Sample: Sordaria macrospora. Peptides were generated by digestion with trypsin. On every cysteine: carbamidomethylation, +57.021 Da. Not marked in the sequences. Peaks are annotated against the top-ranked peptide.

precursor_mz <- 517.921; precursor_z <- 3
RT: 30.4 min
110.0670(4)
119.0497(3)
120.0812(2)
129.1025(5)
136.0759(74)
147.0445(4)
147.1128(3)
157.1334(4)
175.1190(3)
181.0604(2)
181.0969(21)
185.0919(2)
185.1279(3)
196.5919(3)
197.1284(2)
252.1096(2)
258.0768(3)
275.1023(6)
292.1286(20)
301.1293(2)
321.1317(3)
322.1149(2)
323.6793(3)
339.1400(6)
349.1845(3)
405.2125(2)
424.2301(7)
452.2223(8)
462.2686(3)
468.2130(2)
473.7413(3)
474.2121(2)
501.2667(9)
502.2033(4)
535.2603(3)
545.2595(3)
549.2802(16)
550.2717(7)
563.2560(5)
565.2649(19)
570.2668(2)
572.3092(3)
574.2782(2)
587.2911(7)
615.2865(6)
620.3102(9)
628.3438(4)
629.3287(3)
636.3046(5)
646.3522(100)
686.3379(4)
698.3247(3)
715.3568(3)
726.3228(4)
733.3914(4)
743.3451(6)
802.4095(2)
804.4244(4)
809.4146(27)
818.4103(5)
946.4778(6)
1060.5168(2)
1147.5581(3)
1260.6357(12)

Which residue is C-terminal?
Arginine, symbol R.

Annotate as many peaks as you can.
y(1) (175.1190); y(3) (349.1845); y(4) (462.2686); y(6) (646.3522); y(6)^2 (323.6793); y(7) (809.4146); y(8) (946.4778); y(8)^2 (473.7413); y(9) (1060.5168); y(10) (1147.5581); y(10)^2 (574.2782); y(11) (1260.6357); b(2) (292.1286); b(3) (405.2125); b(6) (743.3451); y(6)-H2O (628.3438); y(6)-NH3 (629.3287); y(12)-NH3^2 (686.3379); b(2)-NH3 (275.1023); b(6)-NH3 (726.3228); a(6) (715.3568); int PS (185.0919); int NH (252.1096); int HY (301.1293); int SNH-H2O (321.1317); int SNH (339.1400); int ISNH (452.2223); int SNHY (502.2033); Y immonium (136.0759)

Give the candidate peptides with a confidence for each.
1. YQISNHYPSLSSR [90%]